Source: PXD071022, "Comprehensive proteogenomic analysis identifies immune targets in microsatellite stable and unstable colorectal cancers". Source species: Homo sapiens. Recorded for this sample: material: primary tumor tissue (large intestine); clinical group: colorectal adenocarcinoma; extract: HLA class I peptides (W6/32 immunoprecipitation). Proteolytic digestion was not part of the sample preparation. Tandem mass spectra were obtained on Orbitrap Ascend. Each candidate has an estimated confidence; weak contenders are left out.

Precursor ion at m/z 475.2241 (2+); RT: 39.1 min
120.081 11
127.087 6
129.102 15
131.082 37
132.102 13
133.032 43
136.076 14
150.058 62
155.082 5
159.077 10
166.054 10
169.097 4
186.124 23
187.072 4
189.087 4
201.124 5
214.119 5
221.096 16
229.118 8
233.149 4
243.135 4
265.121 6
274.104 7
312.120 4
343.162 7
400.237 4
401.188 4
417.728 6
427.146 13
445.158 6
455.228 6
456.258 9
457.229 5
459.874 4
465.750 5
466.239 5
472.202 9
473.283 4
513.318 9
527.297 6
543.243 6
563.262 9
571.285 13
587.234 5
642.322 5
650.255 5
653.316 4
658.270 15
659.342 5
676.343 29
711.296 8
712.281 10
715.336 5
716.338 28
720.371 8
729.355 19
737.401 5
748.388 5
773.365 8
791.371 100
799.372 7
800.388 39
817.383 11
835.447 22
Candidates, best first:
1) SADLRADAM (99%)
Modified residues: none | Calculated monoisotopic mass: 948.4335 Da | Intensity explained: 46% | Source protein: Moesin (MSN, P26038) | Protein positions: 491-499 | Observed mass: 948.434 Da
Peak assignments: 131.082 a2 | 150.058 y1 | 159.077 b2 | 187.072 int. AD | 201.124 int. DL-CO | 221.096 y2 | 229.118 int. DL | 274.104 b3 | 456.258 int. ADLR | 563.262 y5 | 676.343 y6 | 729.355 b7 | 773.365 y7-H2O | 791.371 y7 | 800.388 b8
Likely co-fragmented peptide: NVEEADAAM (2+, m/z 475.20): 214.119 b2 | 343.162 b3 | 472.202 b4 | 543.243 b5 | 658.270 b6